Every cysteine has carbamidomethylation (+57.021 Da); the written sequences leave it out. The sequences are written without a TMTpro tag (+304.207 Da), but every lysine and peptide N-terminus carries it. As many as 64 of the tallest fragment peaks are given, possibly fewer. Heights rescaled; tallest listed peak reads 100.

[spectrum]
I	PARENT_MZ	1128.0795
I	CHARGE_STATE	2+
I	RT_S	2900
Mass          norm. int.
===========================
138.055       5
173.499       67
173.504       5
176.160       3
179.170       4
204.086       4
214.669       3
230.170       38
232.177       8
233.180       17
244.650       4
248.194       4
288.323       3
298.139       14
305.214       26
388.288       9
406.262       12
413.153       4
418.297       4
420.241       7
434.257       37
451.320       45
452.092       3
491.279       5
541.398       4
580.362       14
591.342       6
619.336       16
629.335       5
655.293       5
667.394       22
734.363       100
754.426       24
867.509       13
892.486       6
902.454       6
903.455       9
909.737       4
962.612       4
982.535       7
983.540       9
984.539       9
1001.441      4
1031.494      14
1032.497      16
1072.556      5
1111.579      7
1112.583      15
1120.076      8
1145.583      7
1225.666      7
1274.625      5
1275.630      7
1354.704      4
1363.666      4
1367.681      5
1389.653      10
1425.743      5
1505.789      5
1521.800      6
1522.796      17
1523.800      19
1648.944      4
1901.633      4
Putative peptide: EGQDPAEIEDLSSEK, high, 99%
Modifications: only the fixed ones | Formula: C83[13C]14H157N19[15N]4O37 | Monoisotopic mass: 2254.1462 Da | Share of listed intensity explained: 51% | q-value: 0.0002 | Precursor neutral mass: 2254.144 Da | Stretches of unproven order: P5-A6
Peak labels: y1 at 451.320, y2 at 580.362, y3 at 667.394, y4 at 754.426, y5 at 867.509, y6 at 982.535, y7 at 1111.579, y11 at 1521.800, b1 at 434.257, b2 at 491.279, b3 at 619.336, b4 at 734.363, b6 at 902.454, b7 at 1031.494, a1 at 406.262, a3 at 591.342, internal PAE at 298.139, internal PAEIED at 655.293, cleaved tag at 305.214, b7 isotope at 1032.497

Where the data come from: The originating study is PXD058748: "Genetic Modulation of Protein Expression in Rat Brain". Organism(s): Rattus norvegicus. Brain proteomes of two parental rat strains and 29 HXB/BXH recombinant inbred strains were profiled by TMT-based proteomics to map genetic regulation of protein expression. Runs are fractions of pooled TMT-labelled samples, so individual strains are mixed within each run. Sample details: material: whole brain. Digestion protease: trypsin. Data were collected with HCD fragmentation on Orbitrap Fusion.